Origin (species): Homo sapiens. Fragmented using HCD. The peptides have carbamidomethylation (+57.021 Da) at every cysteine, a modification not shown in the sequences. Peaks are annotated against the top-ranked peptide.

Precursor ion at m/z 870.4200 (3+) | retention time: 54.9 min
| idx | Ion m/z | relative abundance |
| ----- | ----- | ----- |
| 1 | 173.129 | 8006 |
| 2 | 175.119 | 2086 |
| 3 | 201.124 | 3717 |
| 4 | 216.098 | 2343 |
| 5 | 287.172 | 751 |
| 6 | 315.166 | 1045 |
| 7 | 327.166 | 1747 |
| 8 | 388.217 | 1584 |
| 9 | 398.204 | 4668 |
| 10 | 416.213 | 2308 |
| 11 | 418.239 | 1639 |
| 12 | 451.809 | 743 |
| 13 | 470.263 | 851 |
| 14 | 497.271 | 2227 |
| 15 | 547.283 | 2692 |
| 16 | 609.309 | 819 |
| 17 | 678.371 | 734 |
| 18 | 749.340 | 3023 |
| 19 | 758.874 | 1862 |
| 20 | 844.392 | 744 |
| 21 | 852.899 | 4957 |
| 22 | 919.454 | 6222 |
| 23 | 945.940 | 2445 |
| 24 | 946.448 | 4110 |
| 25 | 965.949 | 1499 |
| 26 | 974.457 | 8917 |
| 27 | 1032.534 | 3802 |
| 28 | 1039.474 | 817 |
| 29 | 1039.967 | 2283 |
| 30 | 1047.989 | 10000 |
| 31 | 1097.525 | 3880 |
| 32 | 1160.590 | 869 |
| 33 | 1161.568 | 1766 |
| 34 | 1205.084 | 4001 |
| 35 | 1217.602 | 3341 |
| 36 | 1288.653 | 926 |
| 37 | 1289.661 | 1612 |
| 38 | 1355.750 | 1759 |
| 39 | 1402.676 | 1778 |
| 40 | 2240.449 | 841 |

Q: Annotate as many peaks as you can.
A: y1 +R at 175.119, y3 +KD at 418.239, y4 +E at 547.283, y6 +SD at 749.340, y8 +GL at 919.454, y9 +L at 1032.534, y10 +Q at 1160.590, y11 +G at 1217.602, y11²⁺ at 609.309, y12 +A at 1288.653, y13 +N at 1402.676, y14²⁺ +N at 758.874, y16²⁺ +GM at 852.899, y17²⁺ +W at 945.940, y18²⁺ +G at 974.457, y19²⁺ +F at 1047.989, y20²⁺ +V at 1097.525, y22²⁺ +GA at 1161.568, y23²⁺ +S at 1205.084, b2 +SL at 201.124, b5 +SGA at 416.213, y16-NH3²⁺ at 844.392, y18-NH3²⁺ at 965.949, y19-NH3²⁺ at 1039.474, b4-H2O at 327.166, b5-H2O at 398.204, b6-H2O at 497.271, a2 at 173.129, a5 at 388.217, int SGA at 216.098, int SGAV at 315.166, y17²⁺+i at 946.448

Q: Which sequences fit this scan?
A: SLSGAVFGWGMNNAGQLGLSDEKDR
Conf.: 99%
Not ruled out: nothing close

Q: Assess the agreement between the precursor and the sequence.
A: Error +1.6 ppm vs. calculated m/z 870.4186.

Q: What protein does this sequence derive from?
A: Probable E3 ubiquitin-protein ligase HERC3 (HERC3, Q15034), residues 206 to 230.

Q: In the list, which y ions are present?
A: y1, y3, y4, y6, y8, y9, y10, y11, y12, y13, y14, y16, y17, y18, y19, y20, y22 and y23.